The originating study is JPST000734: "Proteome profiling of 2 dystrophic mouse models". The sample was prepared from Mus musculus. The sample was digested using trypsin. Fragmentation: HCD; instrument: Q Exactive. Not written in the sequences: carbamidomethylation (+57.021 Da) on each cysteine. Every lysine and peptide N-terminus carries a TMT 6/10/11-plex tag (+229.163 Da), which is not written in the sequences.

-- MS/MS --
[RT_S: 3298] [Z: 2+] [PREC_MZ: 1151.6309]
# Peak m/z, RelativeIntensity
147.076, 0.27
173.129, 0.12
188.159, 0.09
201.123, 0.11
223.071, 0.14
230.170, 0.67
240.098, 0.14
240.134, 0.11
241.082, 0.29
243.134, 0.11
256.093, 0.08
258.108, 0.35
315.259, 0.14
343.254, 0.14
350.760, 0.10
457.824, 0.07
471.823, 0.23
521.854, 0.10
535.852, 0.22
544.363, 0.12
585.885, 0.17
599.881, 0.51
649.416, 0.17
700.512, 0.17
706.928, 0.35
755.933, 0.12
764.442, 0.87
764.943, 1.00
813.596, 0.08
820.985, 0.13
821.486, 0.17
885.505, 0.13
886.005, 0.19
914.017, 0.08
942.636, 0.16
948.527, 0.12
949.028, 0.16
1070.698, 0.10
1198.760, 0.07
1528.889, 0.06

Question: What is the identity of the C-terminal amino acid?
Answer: Q (glutamine).

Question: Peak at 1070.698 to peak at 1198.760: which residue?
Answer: Taking the difference yields 128.062, in agreement with glutamine (Q), residue mass 128.059.

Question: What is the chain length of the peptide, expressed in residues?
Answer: 16 residues.

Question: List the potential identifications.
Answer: IKLEQQVDDLEGSLEQ
Assignment confidence: very high, 99%
Other contenders: none found

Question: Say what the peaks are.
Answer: 147.076: y(1), 343.254: b(1), 700.512: b(2), 813.596: b(3), 942.636: b(4), 1070.698: b(5), 1198.760: b(6), 706.928: b(8)++, 764.442: b(9)++, 820.985: b(10)++, 885.505: b(11)++, 914.017: b(12)++, 258.108: y(2)-H2O, 755.933: b(9)-NH3++, 948.527: b(13)-H2O++, 949.028: b(13)-NH3++, 315.259: a(1), 173.129: internal-SL-CO, 201.123: internal-SL, 243.134: internal-LE, 230.170: intact tag, 764.943: b(9)++ isotope, 821.486: b(10)++ isotope, 886.005: b(11)++ isotope

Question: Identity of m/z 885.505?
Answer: The ion b(11)++ gives the peak at m/z 885.505; it corresponds to the first 11 residues (IKLEQQVDDLE), charge 2+.

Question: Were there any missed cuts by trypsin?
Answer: The enzyme failed to cut after K2, giving a count of 1.